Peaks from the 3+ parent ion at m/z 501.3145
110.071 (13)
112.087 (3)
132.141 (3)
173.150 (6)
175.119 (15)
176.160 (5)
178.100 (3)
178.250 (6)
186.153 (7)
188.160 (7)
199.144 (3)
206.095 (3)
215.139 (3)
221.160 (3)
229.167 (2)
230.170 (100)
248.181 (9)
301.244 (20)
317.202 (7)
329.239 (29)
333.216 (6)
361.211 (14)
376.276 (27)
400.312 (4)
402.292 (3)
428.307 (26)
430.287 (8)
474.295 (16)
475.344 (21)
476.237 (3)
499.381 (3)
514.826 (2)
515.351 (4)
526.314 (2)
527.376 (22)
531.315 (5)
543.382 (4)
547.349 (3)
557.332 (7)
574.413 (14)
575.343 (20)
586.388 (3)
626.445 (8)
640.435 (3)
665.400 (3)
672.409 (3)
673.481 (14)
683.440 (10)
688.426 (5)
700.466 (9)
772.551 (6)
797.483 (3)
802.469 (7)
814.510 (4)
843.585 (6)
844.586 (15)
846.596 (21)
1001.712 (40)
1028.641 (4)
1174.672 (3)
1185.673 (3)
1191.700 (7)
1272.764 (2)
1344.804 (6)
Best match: (+229.16)-MLTINPAK(+229.16)R - confident
Elemental formula: C61[13C]8H122N16[15N]2O16S | Precursor error: +0.0 ppm | Matched intensity: 36% | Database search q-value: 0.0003 | Neutral mass: 1500.922 Da
Peak identities: 175.12 = y1 | 700.47 = y4 | 814.51 = y5 | 1028.64 = y7 | 514.83 = y7++ | 361.21 = b1 | 474.30 = b2 | 575.34 = b3 | 688.43 = b4 | 802.47 = b5 | 515.35 = y2-NH3 | 586.39 = y3-NH3 | 683.44 = y4-NH3 | 797.48 = y5-NH3 | 557.33 = b3-H2O | 333.22 = a1 | 547.35 = a3 | 112.09 = imm. R-NH3 | 230.17 = cleaved tag

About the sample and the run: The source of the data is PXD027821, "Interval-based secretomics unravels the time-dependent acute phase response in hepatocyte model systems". The sample is from Homo sapiens. Sample conditions: material: secretome (cell culture supernatant). For digestion, trypsin was used. Measurements were performed with Q Exactive as the instrument.